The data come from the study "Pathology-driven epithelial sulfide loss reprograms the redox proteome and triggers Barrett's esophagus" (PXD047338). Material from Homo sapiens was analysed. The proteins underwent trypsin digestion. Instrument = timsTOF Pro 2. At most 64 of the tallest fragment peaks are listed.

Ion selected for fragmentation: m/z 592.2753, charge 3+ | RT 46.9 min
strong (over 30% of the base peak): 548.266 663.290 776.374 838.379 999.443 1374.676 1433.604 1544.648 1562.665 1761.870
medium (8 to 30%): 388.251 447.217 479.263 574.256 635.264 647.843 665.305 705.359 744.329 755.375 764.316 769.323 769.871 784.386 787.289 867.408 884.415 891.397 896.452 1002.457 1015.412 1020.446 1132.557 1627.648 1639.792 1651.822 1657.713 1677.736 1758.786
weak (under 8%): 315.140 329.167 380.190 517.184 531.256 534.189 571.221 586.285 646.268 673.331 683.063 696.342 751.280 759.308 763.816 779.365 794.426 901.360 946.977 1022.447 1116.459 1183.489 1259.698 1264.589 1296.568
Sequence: VIEHIM(+31.99)EDLDTNADK, probability 0.90
Modifications: dioxidation on M6; Chemical formula: C73H119N19O30S; Monoisotopic mass: 1773.8091 Da; Mass error: -2.8 ppm; Cleavages seen: 11 of 14; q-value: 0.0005; From protein: Protein S100-A9 (S100A9, P06702); Position in protein: 58-72; Order taken from the database: N12-K15
Fragment assignments: y_4 (447.217), y_5 (548.266), y_6 (663.290), y_7 (776.374), y_8 (891.397), y_9 (1020.446), y_10 (1183.489), y_11 (1296.568), y_12 (1433.604), y_13 (1562.665), y_14++ (838.379), b_4 (479.263), b_6 (755.375), b_7 (884.415), b_8 (999.443), y_6-NH3 (646.268), y_9-H2O (1002.457), y_13-H2O (1544.648), y_14-H2O (1657.713), parent-H2O+++ (586.285), internal-IEH (380.190)